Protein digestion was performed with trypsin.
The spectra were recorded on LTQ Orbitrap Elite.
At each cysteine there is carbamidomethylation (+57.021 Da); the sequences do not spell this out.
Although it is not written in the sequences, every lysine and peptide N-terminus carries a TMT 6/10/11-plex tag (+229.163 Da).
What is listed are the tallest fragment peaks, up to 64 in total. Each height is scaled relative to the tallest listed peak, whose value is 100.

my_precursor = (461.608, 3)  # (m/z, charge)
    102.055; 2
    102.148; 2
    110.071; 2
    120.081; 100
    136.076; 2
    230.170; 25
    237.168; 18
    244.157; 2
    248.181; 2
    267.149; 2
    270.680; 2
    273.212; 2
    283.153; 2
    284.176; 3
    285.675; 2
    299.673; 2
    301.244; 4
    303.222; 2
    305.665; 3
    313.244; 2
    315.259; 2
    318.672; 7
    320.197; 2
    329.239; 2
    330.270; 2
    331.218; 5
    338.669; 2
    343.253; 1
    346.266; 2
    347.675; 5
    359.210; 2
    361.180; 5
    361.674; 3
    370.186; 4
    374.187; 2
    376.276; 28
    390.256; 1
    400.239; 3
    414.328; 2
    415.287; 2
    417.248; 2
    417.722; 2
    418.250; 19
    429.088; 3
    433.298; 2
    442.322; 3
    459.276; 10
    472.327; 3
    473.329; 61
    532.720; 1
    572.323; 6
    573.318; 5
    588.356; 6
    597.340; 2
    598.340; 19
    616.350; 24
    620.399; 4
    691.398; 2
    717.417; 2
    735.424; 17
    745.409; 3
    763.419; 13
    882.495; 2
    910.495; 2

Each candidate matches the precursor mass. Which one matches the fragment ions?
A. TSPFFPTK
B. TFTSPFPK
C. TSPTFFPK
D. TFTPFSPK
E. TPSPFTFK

Candidate C: TSPTFFPK. A count of matched b and y ions gives 3 for A, 7 for B, 9 for C, 5 for D and 2 for E.

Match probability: 0.99
Annotated peaks: 376.276: y1 +K; 473.329: y2 +P; 237.168: y2²⁺; 620.399: y3 +F; 331.218: b1 +T; 418.250: b2 +S; 616.350: b4 +PT; 763.419: b5 +F; 910.495: b6 +F; 400.239: b2-H2O; 598.340: b4-H2O; 745.409: b5-H2O; 303.222: a1; 390.256: a2; 588.356: a4; 735.424: a5; 882.495: a6; 120.081: immonium F; 230.170: intact tag